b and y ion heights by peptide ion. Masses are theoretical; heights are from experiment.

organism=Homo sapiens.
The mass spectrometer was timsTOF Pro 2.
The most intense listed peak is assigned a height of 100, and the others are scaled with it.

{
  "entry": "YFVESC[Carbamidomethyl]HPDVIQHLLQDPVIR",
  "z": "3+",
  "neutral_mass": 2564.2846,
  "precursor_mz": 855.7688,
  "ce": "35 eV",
  "masses": [738.335, 983.978, 1014.028, 890.497, 484.324, 806.864, 545.822, 840.494, 863.406, 1128.084, 923.372, 1090.637, 1234.520, 1041.491, 1078.549, 609.851, 821.967, 953.578, 410.207, 786.313, 599.351, 1642.927, 727.410, 311.139, 539.250],
  "heights": [100, 99, 89, 86, 84, 83, 68, 67, 61, 59, 57, 54, 54, 53, 52, 52, 51, 41, 39, 38, 29, 28, 26, 25, 21],
  "label": ["b12^2", "b16^2", "y17^2", "y15^2", "y4", "b13^2", "y9^2", "y7", "b14^2", "y19^2", "b7", "y9", "b10", "b17^2", "y18^2", "y10^2", "y14^2", "y8", "b3", "b6", "y5", "y14", "y6", "b2", "b4"]
}

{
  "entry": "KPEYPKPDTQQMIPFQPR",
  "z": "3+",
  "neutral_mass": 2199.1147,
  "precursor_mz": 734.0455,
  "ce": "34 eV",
  "masses": [644.352, 379.221, 615.314, 778.893, 729.364, 656.830, 547.299, 841.938, 1036.517, 518.261, 592.801, 987.991, 1016.535, 722.350, 827.419, 888.476, 743.409, 955.488, 757.436, 1245.641, 1144.593, 1457.721],
  "heights": [100, 83, 79, 52, 47, 41, 40, 35, 34, 34, 32, 31, 31, 31, 29, 29, 27, 24, 23, 23, 17, 12],
  "label": ["y5", "y6^2", "b5", "b13^2", "y12^2", "b11^2", "y4", "y14^2", "y17^2", "b4", "b10^2", "y16^2", "y8", "b12^2", "b14^2", "y7", "b6", "b8", "y6", "y10", "y9", "y12"]
}

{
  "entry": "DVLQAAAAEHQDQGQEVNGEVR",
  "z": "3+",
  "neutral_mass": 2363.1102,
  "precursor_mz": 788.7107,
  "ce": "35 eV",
  "masses": [598.320, 930.464, 919.425, 848.388, 1018.973, 812.869, 669.357, 574.294, 954.943, 527.282, 802.405, 673.363],
  "heights": [100, 87, 86, 81, 76, 69, 68, 56, 51, 51, 38, 27],
  "label": ["b6", "y8", "y17^2", "y15^2", "y19^2", "y14^2", "b7", "y5", "y18^2", "b5", "y7", "y6"]
}

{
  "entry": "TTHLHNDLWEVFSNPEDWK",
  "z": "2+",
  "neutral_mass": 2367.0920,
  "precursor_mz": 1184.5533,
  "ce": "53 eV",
  "masses": [333.192, 340.162, 453.246, 590.305, 448.219, 875.389, 674.314, 1121.526, 704.347, 932.458, 577.262, 788.357, 1022.458, 1250.569, 1580.749, 1118.538, 1346.649, 819.374, 1247.580],
  "heights": [100, 80, 70, 68, 66, 64, 51, 44, 39, 38, 35, 35, 34, 25, 25, 23, 23, 17, 11],
  "label": ["y2", "b3", "b4", "b5", "y3", "y7", "y5", "y9", "b6", "b8", "y4", "y6", "y8", "y10", "b13", "b9", "b11", "b7", "b10"]
}

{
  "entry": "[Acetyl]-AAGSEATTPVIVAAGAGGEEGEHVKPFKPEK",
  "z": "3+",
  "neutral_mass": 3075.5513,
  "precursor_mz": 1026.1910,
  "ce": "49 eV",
  "masses": [873.519, 969.489, 1173.626, 329.146, 373.216, 458.188, 529.225],
  "heights": [100, 77, 60, 57, 56, 50, 41],
  "label": ["y7", "y19^2", "y23^2", "b4", "y6^2", "b5", "b6"]
}

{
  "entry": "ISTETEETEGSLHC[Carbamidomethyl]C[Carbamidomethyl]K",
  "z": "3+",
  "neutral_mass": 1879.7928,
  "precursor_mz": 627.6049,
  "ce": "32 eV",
  "masses": [840.846, 725.800, 546.234, 884.362, 790.322, 1220.503, 604.233, 717.317, 861.371, 990.413, 1091.461],
  "heights": [100, 78, 78, 75, 68, 66, 48, 48, 46, 42, 30],
  "label": ["y14^2", "y12^2", "y9^2", "y15^2", "y13^2", "y10", "y4", "y5", "y7", "y8", "y9"]
}